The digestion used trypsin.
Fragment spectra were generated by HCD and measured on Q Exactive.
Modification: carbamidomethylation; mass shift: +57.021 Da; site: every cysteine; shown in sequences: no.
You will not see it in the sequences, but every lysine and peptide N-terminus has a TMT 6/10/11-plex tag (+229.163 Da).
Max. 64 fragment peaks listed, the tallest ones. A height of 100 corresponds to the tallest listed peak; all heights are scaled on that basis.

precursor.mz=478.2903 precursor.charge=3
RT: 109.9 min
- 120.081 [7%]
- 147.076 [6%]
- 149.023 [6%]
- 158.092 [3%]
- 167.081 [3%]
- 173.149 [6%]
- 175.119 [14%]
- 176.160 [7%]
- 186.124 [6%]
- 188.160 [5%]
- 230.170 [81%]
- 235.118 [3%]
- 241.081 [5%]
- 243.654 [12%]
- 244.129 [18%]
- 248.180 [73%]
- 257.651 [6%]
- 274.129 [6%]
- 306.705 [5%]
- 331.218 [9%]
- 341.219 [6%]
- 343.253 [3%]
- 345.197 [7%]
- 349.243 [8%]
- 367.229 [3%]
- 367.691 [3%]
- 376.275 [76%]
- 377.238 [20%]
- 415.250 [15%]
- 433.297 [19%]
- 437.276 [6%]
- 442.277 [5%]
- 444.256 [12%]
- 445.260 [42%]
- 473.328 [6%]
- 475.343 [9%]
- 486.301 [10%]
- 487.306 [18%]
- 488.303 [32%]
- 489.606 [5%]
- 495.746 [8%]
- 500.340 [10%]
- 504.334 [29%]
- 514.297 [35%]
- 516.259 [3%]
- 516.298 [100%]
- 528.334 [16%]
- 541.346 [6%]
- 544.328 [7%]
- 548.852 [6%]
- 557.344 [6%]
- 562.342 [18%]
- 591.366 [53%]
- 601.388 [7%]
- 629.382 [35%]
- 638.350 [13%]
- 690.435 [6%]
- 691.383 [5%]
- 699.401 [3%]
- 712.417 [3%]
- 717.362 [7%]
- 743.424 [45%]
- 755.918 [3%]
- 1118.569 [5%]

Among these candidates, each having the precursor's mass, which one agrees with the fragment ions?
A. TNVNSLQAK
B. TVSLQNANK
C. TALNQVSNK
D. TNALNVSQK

(D)

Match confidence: confident, 99%
What each peak is:
y1+ 376.275
y2+ 504.334
y3+ 591.366
y4+ 690.435
b1+ 331.218
b2+ 445.260
b3+ 516.298
b4+ 629.382
b5+ 743.424
y2-NH3+ 487.306
a3+ 488.303
a4+ 601.388
whole tag 230.170